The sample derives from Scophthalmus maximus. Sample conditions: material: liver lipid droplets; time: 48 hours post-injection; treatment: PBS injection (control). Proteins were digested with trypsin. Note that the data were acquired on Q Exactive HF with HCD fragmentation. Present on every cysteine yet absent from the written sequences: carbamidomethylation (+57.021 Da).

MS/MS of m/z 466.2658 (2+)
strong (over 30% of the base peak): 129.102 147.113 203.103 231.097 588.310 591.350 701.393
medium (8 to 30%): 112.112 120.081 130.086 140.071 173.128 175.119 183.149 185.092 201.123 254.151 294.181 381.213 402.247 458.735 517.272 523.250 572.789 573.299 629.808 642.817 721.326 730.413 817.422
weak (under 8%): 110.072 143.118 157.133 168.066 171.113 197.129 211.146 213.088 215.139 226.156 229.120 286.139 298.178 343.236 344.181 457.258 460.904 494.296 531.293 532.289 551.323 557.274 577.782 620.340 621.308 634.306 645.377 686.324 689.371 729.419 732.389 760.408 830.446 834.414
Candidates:
1) [Gln->pyro-Glu]-QTKPLSFK (prob. 99%)
Precursor mass error: -0.5 ppm | Matched intensity: 31% | Backbone bonds with an ion: 6 of 7 | Precursor neutral mass: 930.517 Da
Labelled peaks: 129.102 (y1-18), 591.350 (y5), 147.113 (y1), 130.086 (y1-17), 120.081 (F immonium), 381.213 (y3), 294.181 (y2), 185.092 (a2), 620.340 (b6-18), 457.258 (precursor-18^2+), 494.296 (y4), 551.323 (b5), 213.088 (b2)
Apparently also in the isolation window: TEIADLNR/2 at m/z 466.25, with 175.119 (y1), 231.097 (b2), 344.181 (b3), 402.247 (y3), 517.272 (y4), 588.310 (y5), 701.393 (y6)